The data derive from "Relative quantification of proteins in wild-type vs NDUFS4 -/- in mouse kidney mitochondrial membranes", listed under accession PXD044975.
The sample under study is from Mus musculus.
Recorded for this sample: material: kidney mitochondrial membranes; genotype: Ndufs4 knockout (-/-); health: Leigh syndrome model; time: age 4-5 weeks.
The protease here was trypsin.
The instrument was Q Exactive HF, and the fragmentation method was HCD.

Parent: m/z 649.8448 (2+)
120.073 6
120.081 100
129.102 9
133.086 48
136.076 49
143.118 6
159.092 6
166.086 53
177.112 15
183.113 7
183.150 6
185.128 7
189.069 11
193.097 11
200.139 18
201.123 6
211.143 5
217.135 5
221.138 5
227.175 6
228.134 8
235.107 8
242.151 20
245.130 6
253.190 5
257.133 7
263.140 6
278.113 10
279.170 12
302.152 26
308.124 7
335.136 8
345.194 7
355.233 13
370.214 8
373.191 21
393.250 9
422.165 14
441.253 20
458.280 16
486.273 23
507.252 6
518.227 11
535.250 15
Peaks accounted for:
m/z 166.086: y1+ +F
m/z 279.170: y2+ +L
m/z 189.069: b2+ +MG
m/z 302.152: b3+ +L
m/z 373.191: b4+ +A
m/z 486.273: b5+ +L
m/z 345.194: a4+
m/z 458.280: a5+
m/z 183.113: int IS-H2O
m/z 185.128: int LA
m/z 200.139: int NL-CO
m/z 201.123: int IS
m/z 227.175: int LI
m/z 228.134: int NL
m/z 242.151: int GLA
m/z 278.113: int YN
m/z 308.124: int SGY
m/z 335.136: int GYN
m/z 355.233: int GLAL
m/z 422.165: int SGYN
m/z 120.081: F immonium
m/z 136.076: Y immonium
Leading candidate: MGLALISGYNLF, confident, 99%
Modified residues: none
Formula: C61H95N13O16S
Calculated monoisotopic mass: 1297.6740 Da
Backbone bonds with an ion: 6 of 11
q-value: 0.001
Organism: Mus musculus
Residues the ladder does not order: M1-G2, I6-N10